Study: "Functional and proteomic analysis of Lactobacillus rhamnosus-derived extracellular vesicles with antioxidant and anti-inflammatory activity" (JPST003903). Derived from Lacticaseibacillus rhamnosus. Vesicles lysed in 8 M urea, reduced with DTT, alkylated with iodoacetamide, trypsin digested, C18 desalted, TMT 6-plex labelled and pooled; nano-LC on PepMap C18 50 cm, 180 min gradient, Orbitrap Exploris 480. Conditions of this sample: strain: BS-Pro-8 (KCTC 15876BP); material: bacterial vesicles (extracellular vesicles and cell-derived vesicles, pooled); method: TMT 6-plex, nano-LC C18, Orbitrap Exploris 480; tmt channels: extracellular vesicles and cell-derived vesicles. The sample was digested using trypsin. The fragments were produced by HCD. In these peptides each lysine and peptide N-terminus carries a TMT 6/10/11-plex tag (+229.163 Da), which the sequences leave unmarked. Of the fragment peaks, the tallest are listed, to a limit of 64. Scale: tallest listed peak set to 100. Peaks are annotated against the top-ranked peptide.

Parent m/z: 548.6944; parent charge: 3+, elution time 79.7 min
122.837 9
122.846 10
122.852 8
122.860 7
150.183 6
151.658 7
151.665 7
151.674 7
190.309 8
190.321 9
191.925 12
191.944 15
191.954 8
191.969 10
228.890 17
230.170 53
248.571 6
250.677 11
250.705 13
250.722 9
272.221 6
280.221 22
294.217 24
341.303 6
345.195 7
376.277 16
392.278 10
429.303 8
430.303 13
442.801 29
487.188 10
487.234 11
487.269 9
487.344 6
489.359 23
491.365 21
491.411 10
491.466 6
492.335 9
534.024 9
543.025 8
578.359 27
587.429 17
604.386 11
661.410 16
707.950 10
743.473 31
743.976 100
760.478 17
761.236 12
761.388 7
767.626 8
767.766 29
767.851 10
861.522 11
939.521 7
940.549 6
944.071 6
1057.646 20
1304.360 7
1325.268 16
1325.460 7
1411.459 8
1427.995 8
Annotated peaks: 230.170 tag ion | 294.217 b1^2 | 376.277 y1 | 392.278 b3^2 | 442.801 b4^2 | 489.359 y2 | 492.335 b5^2 | 578.359 b7^2 | 587.429 b1 | 604.386 y3 | 661.410 y4 | 760.478 y5 | 861.522 y6 | 1057.646 y8
Proposed peptide: KPVTVGDLK
Certainty: almost certain
Mass error: +1.4 ppm; Share of listed intensity explained: 32%; Backbone bonds with an ion: 7 of 8; Protein: Formate--tetrahydrofolate ligase (fhs, A0AAP8J335); Measured neutral mass: 1643.061 Da; Order taken from the database: P2-V3